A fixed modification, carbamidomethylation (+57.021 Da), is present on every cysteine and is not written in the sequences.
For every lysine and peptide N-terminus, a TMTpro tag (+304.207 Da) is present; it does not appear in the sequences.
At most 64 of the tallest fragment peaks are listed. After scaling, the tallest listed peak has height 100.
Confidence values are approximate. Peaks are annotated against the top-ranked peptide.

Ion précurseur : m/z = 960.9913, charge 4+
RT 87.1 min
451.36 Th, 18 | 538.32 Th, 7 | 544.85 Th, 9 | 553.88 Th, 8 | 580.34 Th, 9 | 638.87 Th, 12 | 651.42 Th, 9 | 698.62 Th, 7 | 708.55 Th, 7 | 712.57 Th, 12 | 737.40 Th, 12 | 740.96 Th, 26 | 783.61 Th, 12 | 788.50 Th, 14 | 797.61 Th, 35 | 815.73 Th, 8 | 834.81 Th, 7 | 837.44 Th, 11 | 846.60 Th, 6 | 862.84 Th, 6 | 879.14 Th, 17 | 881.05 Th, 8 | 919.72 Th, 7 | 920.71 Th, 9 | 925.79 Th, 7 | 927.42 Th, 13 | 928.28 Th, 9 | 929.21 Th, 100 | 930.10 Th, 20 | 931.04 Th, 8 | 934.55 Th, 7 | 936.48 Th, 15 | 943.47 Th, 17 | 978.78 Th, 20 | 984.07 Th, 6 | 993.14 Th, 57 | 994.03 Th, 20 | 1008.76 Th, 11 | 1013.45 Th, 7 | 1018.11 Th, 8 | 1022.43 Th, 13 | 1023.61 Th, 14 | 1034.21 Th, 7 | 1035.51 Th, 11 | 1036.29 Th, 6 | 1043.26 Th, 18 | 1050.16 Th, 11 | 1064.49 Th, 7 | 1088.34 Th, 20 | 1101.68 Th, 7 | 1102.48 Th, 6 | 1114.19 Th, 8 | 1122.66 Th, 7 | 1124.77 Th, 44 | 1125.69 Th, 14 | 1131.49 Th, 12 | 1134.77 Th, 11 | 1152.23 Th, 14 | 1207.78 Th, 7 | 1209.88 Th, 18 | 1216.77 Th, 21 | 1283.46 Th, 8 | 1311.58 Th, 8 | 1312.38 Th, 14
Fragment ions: y1 (451.36); y2 (538.32); b7 2+ (553.88); b9 2+ (638.87); y3 (651.42); b10 2+ (712.57); b4 (737.40); b11 2+ (740.96); y4 (788.50); b12 2+ (797.61); b13 2+ (879.14); y14 2+ (929.21); b14-H2O 2+ (934.55); b14 2+ (943.47); y15 2+ (978.78); b15-H2O 2+ (984.07); b15 2+ (993.14); y16-H2O 2+ (1034.21); y16 2+ (1043.26); y17 2+ (1124.77); y19 2+ (1209.88); y20 2+ (1283.46); y21 2+ (1311.58)
Candidates:
* MGEDMHTIGFGIYEVPEELSGQTNIHLSK (confident)
Modified residues: only the fixed ones; Formula: C157[13C]14H268N38[15N]4O53S2; Calculated mass: 3839.9359 Da; Precursor error: +0.0 ppm; Backbone bonds with an ion: 14 of 28; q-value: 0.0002; Protein: Calpain-2 catalytic subunit (CAPN2, P17655); Protein positions: 422-450; Observed mass: 3839.936 Da; Order taken from the database: M1-D4, M5-T7, P16-I25

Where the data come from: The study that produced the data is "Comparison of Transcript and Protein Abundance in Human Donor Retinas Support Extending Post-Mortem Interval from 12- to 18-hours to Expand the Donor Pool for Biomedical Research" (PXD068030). The sample was obtained from Homo sapiens. Sample conditions: material: retina (macular punch inferior to fovea); mixed in multiplex: post-mortem interval 12 h and 18 h, 7 donors; fraction: high pH fraction 27% acetonitrile. Peptides were generated by digestion with trypsin. MS/MS on Orbitrap Eclipse, fragmentation by CID. The fragment scans are low resolution (about ±0.5 m/z).